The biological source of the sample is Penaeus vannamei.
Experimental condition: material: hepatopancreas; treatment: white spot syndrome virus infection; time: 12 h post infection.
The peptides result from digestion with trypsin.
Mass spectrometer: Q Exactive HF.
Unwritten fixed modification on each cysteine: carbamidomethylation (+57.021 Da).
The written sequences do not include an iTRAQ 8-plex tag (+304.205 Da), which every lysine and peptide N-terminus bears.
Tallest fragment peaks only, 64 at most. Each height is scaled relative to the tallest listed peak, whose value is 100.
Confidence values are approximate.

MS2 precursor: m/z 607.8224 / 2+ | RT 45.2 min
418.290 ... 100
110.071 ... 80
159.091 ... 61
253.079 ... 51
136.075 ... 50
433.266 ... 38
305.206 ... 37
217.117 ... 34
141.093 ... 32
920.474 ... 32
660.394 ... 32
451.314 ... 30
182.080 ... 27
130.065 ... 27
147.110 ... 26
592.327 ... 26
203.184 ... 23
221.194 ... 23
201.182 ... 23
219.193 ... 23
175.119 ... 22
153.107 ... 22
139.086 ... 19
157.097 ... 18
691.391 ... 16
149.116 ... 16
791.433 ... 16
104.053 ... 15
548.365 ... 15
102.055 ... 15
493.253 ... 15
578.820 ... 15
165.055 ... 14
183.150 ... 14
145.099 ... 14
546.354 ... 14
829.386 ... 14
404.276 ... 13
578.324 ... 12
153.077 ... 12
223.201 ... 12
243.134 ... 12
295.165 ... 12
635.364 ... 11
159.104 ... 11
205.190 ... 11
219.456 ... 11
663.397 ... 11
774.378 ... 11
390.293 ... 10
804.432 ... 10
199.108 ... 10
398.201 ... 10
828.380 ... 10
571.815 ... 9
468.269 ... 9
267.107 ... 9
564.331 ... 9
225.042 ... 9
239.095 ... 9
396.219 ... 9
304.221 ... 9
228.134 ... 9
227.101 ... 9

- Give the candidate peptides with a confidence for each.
  QINMELY (very strong)

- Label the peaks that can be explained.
  102.055,immonium E
104.053,immonium M
136.075,immonium Y
182.080,y1
295.165,y2
433.266,b1
546.354,b2
660.394,b3
791.433,b4
920.474,b5

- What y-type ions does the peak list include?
  y1 and y2.

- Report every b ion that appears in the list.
  b1, b2, b3, b4 and b5.

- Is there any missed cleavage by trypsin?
  No.